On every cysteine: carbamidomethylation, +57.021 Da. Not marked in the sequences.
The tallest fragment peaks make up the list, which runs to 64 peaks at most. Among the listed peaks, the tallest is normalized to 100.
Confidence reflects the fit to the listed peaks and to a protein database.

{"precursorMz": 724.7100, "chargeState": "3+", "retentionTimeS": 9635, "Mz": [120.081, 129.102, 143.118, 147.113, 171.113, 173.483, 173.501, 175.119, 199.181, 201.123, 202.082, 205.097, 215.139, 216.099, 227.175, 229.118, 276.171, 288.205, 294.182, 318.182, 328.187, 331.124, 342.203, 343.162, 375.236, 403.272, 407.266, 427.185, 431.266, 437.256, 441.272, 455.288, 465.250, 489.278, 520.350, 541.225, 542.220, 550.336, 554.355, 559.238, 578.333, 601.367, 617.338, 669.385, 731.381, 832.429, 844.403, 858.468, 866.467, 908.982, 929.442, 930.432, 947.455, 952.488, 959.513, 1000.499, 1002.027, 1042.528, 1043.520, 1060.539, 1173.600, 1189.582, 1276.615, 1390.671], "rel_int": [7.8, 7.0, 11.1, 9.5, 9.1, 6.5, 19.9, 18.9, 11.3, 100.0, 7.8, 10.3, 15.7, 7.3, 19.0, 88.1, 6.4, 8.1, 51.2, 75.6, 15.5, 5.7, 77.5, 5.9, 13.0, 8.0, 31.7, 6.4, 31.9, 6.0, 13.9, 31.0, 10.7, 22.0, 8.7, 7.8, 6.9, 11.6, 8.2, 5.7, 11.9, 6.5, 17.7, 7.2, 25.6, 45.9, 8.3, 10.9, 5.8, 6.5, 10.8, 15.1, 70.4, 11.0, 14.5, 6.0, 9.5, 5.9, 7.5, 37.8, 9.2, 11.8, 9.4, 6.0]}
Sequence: DILLVDLNSEIDTNQNSLR (confident, 99%)
Molecular formula: C91H154N26O35 | Intensity explained: 60% | Backbone bonds with an ion: 16 of 18 | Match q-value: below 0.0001 | From protein: Disabled homolog 2 (Dab2, P98078) | Location: 233-251 | Neutral mass: 2171.108 Da | Residues the ladder does not order: D1-I2, L7-N8
Peaks accounted for: 175.119 y1, 199.181 internal IL-28, 201.123 a2, 202.082 internal NS, 216.099 internal TN, 227.175 internal IL, 229.118 b2, 288.205 y2, 328.187 internal LVD, 331.124 internal NSE, 342.203 b3, 343.162 internal DLN, 375.236 y3, 441.272 internal LLVD, 455.288 b4, 489.278 y4, 554.355 b5, 617.338 y5, 669.385 b6, 731.381 y6, 832.429 y7, 929.442 y8-18, 930.432 y8-17, 947.455 y8, 1042.528 y9-18, 1043.520 y9-17, 1060.539 y9, 1189.582 y10, 1276.615 y11

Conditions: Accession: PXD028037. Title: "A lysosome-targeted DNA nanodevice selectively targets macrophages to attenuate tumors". The sample derives from Mus musculus. For digestion, trypsin was used. Tandem mass spectra were obtained on Orbitrap Fusion Lumos by means of HCD fragmentation.